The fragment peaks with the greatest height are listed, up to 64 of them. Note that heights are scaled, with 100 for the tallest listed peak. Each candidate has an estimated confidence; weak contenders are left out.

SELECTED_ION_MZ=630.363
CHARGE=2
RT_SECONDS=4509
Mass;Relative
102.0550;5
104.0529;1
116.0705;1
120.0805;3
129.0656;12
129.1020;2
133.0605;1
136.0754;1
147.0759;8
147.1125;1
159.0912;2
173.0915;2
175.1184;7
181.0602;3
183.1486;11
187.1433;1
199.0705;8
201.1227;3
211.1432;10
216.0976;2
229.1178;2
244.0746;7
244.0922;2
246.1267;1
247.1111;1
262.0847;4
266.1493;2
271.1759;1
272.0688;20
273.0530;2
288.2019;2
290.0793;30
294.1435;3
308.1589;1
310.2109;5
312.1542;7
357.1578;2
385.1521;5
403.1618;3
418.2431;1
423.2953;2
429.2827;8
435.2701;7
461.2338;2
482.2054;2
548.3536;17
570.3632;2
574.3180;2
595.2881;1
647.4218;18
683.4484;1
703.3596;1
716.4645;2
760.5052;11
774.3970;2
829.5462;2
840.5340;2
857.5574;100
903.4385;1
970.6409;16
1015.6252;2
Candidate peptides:
- EC[+57.0215]LPLVIFLR (confident, 99%)
Modified residues: carbamidomethylation on C2
Chemical formula: C59H98N14O14S
Calculated monoisotopic mass: 1258.7108 Da
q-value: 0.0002
Order not fixed by the main ion series: E1-C2
Fragment ions: 102.0550 a1, 120.0805 imm(F), 175.1184 y1, 183.1486 LP-CO internal, 211.1432 LP internal, 262.0847 a2, 271.1759 y2-NH3, 272.0688 b2-H2O, 288.2019 y2, 290.0793 b2, 310.2109 PLV internal, 385.1521 b3-H2O, 403.1618 b3, 418.2431 y3-NH3, 423.2953 LPLV internal, 429.2827 y7++, 435.2701 y3, 482.2054 b4-H2O, 548.3536 y4, 570.3632 PLVIF internal, 595.2881 b5-H2O, 647.4218 y5, 683.4484 PLVIFL internal, 760.5052 y6, 840.5340 y7-NH3, 857.5574 y7, 970.6409 y8
Probably mixed in: DLESQVDAMEAELENAK, 3+, precursor 631.29. Ions: 147.1125 y1, 229.1178 b2, 461.2338 y4, 574.3180 y5, 703.3596 y6, 774.3970 y7, 903.4385 y8

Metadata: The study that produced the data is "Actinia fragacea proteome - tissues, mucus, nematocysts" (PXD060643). This sample is of Actinia fragacea origin. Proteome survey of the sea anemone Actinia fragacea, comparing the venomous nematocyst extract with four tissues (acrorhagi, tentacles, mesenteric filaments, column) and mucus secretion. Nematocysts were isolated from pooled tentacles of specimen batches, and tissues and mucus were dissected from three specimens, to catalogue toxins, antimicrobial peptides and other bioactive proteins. Conditions of this sample: extract: SDT buffer protein extract, trypsin digest. The protease here was trypsin. The instrument was Q Exactive HF.